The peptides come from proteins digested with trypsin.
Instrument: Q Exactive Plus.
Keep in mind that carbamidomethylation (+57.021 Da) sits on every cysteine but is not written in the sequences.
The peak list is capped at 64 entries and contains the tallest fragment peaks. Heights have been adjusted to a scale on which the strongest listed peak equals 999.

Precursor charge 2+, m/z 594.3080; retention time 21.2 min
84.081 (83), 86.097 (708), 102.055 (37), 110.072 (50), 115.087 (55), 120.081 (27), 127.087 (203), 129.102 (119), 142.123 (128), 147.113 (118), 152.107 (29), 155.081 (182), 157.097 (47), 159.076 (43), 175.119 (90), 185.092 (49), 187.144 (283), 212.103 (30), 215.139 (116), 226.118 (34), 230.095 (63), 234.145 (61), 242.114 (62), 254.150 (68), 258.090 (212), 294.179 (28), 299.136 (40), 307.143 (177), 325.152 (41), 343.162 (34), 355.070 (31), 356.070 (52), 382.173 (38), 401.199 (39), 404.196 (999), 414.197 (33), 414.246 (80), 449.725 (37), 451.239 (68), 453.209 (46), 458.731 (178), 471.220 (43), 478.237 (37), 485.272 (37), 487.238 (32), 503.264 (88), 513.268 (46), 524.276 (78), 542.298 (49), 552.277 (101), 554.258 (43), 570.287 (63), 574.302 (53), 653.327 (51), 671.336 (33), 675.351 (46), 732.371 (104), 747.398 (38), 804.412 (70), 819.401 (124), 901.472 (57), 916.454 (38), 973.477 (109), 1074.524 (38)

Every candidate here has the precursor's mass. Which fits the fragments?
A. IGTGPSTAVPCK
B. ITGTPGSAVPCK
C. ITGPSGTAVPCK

C fits best. Matching b and y ions: 10 for A, 11 for B and 15 for C.

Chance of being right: 0.99
Peak annotations:
Imm-K-NH3	84.081
Imm-L/I	86.097
internal GP-CO	127.087
y1-H2O	129.102
y1	147.113
internal GP	155.081
internal PS-CO	157.097
internal TG	159.076
internal PS	185.092
a2	187.144
b2	215.139
internal PC-CO	230.095
internal GPS	242.114
b3-H2O	254.150
internal PC	258.090
internal GPSG	299.136
y2	307.143
internal TGPS	343.162
y8-H2O++	401.199
y3	404.196
internal PSGTA	414.197
y9-H2O++	449.725
y9++	458.731
y10-H2O++	478.237
a6	485.272
y10++	487.238
y4	503.264
b6	513.268
y5	574.302
y6	675.351
y7	732.371
y8	819.401
y9	916.454
y10	973.477
y11	1074.524